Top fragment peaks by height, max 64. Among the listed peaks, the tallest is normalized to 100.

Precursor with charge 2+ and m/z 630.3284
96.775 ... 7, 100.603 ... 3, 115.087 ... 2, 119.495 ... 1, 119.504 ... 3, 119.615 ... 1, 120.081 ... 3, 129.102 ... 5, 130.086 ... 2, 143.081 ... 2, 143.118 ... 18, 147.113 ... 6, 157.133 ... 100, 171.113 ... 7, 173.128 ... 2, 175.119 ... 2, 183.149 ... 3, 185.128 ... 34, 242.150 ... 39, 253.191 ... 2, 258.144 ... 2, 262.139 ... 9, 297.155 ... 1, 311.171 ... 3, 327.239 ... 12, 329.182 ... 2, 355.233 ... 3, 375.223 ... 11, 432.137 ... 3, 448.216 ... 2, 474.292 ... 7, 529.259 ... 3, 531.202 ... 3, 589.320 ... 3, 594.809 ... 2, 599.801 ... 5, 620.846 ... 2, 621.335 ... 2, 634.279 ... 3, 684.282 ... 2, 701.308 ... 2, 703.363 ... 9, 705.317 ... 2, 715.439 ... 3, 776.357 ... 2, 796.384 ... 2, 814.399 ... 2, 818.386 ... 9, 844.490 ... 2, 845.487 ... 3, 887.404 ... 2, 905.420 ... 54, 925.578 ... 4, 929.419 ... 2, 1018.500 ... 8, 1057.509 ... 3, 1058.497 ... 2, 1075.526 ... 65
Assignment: AIGLSDNDVLDK
P(correct): 99%
Modified residues: none | Calculated mass: 1258.6405 Da | Bond coverage: 11 of 11 | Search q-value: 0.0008 | Order not shown by the fragments: none
Labelled peaks: y1 147.113, y2 262.139, y3 375.223, y4 474.292, y5 589.320, y6 703.363, y7 818.386, y8 905.420, y9 1018.500, y10 1075.526, y11 2+ 594.809, b2 185.128, b3 242.150, b4 355.233, y1-H2O 129.102, y1-NH3 130.086, y8-H2O 887.404, y10-H2O 1057.509, y10-NH3 1058.497, y10-H2O 2+ 529.259, a2 157.133, a4 327.239, int IG-CO 143.118, int IG 171.113, int GLS 258.144, int SDND 432.137

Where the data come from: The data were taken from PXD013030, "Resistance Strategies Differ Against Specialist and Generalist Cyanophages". Sample conditions: organism: Synechococcus; treatment: cyanophage infection. The sample was digested using trypsin. Instrument: Q Exactive, HCD.